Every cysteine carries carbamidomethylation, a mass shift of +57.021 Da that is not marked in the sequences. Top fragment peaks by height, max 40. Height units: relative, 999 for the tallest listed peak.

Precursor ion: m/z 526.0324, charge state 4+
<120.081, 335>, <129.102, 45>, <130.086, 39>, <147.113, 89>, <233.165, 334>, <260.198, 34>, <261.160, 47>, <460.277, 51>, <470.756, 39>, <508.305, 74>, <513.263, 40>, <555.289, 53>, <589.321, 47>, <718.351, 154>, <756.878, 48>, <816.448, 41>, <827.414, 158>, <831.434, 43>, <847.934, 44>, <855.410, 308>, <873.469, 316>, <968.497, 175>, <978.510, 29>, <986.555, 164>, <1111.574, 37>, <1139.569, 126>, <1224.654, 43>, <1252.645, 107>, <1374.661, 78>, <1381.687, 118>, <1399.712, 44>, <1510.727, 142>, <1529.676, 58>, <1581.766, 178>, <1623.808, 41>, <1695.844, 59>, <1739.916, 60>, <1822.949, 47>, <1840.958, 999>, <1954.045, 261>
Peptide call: FITARPEYHLGNIEEALK [0.99]
Calculated monoisotopic mass: 2100.1004 Da
Mass error: +0.0 ppm
Share of listed intensity explained: 58%
Backbone bonds with an ion: 12 of 17
From protein: protein-serine/threonine phosphatase (LOC113499805, A0A7E5W6J7)
Residues: 88-105
Measured neutral mass: 2100.100 Da
Fragment assignments: 147.113 (y1), 260.198 (y2), 460.277 (y4), 589.321 (y5), 816.448 (y7), 873.469 (y8), 986.555 (y9), 1739.916 (y15), 1840.958 (y16), 1954.045 (y17), 261.160 (b2), 978.510 (b8), 1399.712 (b12), 129.102 (y1-H2O), 130.086 (y1-NH3), 1822.949 (y16-H2O), 233.165 (a2), 120.081 (immonium F)

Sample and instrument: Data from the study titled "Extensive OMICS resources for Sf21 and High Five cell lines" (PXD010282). The study's record names Spodoptera frugiperda and Trichoplusia ni. Recorded for this sample: strain: High Five; material: cells; extract: tryptic peptides, high pH reversed-phase prefractionated; method: MaxQuant Andromeda peak list, HCD FTMS. The proteins underwent trypsin digestion. These are deconvoluted peaks, so an ion of higher charge, the precursor included, can appear at its 1+ m/z.